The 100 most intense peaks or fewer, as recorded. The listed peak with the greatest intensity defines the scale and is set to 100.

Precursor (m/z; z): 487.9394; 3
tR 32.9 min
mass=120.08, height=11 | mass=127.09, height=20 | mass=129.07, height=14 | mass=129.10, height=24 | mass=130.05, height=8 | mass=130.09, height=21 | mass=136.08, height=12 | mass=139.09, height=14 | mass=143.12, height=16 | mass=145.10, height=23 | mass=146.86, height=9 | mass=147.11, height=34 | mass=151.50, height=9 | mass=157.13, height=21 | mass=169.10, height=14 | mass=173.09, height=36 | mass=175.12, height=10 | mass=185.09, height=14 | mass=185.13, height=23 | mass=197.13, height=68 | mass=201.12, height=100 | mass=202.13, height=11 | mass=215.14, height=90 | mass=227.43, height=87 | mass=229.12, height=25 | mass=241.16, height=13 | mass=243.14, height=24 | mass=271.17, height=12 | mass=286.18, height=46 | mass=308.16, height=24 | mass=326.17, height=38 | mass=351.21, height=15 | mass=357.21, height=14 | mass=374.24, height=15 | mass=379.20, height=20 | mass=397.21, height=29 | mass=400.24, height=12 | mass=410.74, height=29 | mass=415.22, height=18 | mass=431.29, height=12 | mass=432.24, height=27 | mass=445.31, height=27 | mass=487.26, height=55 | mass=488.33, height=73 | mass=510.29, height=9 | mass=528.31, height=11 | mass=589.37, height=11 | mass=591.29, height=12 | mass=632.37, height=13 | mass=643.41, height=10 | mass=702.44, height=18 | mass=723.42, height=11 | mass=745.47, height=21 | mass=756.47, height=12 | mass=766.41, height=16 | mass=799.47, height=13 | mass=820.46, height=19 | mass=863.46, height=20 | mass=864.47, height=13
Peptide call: EITALAPSTM[Oxidation]K[Carbamyl]IK
Conf.: probable, 90%
Modifications: oxidation on M10 and carbamylation on K11
Formula: C63H112N16O21S
Theoretical neutral mass: 1460.7909 Da
Bond coverage: 7 of 12
Observed mass: 1460.796 Da
Order taken from the database: E1-I2, T3-A4, S8-M10, K11-I12
Fragment assignments:
y1 +K: 147.11
y3 +K[Carbamyl]I: 431.29
y6 +STM[Oxidation]: 766.41
y7 +P: 863.46
y7^2+: 432.24
b2 +EI: 243.14
b4 +TA: 415.22
b5 +L: 528.31
y1-H2O: 129.10
y1-NH3: 130.09
y7-CH4SO: 799.47
y7-CH4SO^2+: 400.24
b3-H2O: 326.17
b4-H2O: 397.21
b5-H2O: 510.29
a2: 215.14
int ITA: 286.18
int TALA: 357.21
y7 isotope: 864.47

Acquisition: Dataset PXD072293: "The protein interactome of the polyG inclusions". The sample under study is from Homo sapiens. Recorded for this sample: strain: HEK293T; material: cells; genotype: nuclear polyG-EGFP overexpression; treatment: transfection with polyG-EGFP plasmid; time: 48 hours post transfection; extract: purified sarcosyl-insoluble inclusion fraction. Digestion enzyme: trypsin. Recorded with HCD fragmentation (instrument: timsTOF Pro).